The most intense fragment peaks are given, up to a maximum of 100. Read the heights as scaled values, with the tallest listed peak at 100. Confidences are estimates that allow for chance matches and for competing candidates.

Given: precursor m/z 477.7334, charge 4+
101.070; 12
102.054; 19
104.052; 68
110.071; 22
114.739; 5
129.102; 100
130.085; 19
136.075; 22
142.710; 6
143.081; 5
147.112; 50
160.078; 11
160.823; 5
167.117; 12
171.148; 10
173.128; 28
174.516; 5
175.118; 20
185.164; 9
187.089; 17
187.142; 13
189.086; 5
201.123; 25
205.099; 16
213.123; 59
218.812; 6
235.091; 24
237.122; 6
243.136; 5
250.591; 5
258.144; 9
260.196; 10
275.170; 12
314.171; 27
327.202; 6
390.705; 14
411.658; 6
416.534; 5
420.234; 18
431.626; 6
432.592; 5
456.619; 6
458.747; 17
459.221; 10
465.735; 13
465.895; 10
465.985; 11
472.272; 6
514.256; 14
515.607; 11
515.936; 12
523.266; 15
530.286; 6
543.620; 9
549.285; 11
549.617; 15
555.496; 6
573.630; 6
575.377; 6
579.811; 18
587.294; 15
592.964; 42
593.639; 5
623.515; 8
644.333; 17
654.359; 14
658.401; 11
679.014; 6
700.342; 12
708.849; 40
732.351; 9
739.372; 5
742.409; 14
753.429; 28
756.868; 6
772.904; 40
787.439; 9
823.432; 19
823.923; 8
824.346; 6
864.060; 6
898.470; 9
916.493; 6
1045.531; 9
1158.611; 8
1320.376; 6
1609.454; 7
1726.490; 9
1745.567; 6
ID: MMTKEELEEEQRVQK (almost certain, 99%)
Mods: none | Molecular formula: C78H134N22O29S2 | Calculated monoisotopic mass: 1906.9128 Da | Error: -4.4 ppm | From protein: Matrix-remodeling-associated protein 7 (MXRA7, P84157) | Protein positions: 156-170 | Taxon: Homo sapiens | Stretches of unproven order: Q11-V13
Marked peaks: 147.112 -> y1 | 275.170 -> y2 | 658.401 -> y5 | 787.439 -> y6 | 916.493 -> y7 | 458.747 -> y7++ | 1045.531 -> y8 | 523.266 -> y8++ | 1158.611 -> y9 | 579.811 -> y9++ | 644.333 -> y10++ | 708.849 -> y11++ | 772.904 -> y12++ | 515.607 -> y12+++ | 823.432 -> y13++ | 549.285 -> y13+++ | 592.964 -> y14+++ | 129.102 -> y1-H2O | 130.085 -> y1-NH3 | 258.144 -> y2-NH3 | 898.470 -> y7-H2O | 514.256 -> y8-H2O++ | 700.342 -> y11-NH3++ | 235.091 -> a2 | 101.070 -> immonium Q | 102.054 -> immonium E | 104.052 -> immonium M | 549.617 -> y13+++ 13C

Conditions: Sample: Homo sapiens. Digestion enzyme: trypsin. Acquired with HCD fragmentation.